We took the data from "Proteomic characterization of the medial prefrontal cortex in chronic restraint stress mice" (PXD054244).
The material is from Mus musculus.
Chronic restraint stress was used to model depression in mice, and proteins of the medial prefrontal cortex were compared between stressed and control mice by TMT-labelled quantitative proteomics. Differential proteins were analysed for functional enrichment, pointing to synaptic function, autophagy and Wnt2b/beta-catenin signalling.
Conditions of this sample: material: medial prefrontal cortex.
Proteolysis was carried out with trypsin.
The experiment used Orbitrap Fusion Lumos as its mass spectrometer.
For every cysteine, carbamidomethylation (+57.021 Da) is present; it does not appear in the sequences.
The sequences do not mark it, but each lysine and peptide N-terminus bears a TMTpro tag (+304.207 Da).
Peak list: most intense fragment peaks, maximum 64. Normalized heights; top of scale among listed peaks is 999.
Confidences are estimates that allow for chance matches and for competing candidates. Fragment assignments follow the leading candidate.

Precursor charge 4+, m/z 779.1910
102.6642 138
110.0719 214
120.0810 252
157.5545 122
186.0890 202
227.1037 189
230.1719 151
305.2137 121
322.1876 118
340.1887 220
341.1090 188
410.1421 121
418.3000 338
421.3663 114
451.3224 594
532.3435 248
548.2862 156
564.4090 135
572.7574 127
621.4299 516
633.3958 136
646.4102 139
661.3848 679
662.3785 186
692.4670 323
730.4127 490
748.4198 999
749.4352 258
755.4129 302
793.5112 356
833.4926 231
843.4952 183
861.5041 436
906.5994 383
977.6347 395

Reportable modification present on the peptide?
No modification to report.

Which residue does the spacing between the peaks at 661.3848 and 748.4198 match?
The match is serine (S): gap 87.0350, residue mass 87.0320.

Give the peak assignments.
- y1, 451.32
- y2, 564.41
- y3, 621.43
- y4, 692.47
- y5, 793.51
- y6, 906.60
- y7, 977.63
- b1, 418.30
- b2, 532.34
- b3, 661.38
- b4, 748.42
- b5, 861.50
- b4-H2O, 730.41
- b5-H2O, 843.50
- a3, 633.40
- int. GQ, 186.09
- int. PE, 227.10
- int. LHA, 322.19
- int. ELP, 340.19
- int. PELHA, 548.29
- H immonium, 110.07
- intact tag, 305.21

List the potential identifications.
INESIGQGDLSELPELHALTAGLK
Conf.: secure